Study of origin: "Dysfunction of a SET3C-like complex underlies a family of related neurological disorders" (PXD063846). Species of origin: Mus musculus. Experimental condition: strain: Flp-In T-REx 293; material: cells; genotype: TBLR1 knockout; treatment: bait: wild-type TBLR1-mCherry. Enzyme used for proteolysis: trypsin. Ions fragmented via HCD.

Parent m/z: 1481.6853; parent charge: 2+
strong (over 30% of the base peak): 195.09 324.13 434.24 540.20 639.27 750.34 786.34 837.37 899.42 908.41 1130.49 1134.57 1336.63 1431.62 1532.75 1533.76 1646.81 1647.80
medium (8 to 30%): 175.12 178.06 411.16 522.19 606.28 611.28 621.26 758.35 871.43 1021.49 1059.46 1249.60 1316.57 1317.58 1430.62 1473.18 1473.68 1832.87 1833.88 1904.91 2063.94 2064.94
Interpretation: GHESEVFIC(+57.02)AWNPVSDLLASGSGDSTAR
Estimated probability: 99%
Formula: C126H192N36O45S | Monoisotopic mass: 2961.3563 Da | Error: -0.1 ppm | Precursor neutral mass: 2961.356 Da | Order not shown by the fragments: G1-H2, P13-V14, G21-S22, G23-D24, S25-A27
Fragment matches:
- y1, 175.12
- b2, 195.09
- b3, 324.13
- b4, 411.16
- y4, 434.24
- b5-H2O, 522.19
- b5, 540.20
- y6, 606.28
- a6, 611.28
- b6-H2O, 621.26
- b6, 639.27
- y8, 750.34
- a7, 758.35
- b7, 786.34
- y9, 837.37
- a8, 871.43
- b8, 899.42
- y10, 908.41
- y11, 1021.49
- b9, 1059.46
- b10, 1130.49
- y12, 1134.57
- y13, 1249.60
- b11, 1316.57
- b11+i, 1317.58
- y14, 1336.63
- b12, 1430.62
- b12+i, 1431.62
- precursor-NH3^2, 1473.18
- precursor-NH3^2+i, 1473.68
- y16, 1532.75
- y16+i, 1533.76
- y17, 1646.81
- y17+i, 1647.80
- y18, 1832.87
- y18+i, 1833.88
- y20, 2063.94
- y20+i, 2064.94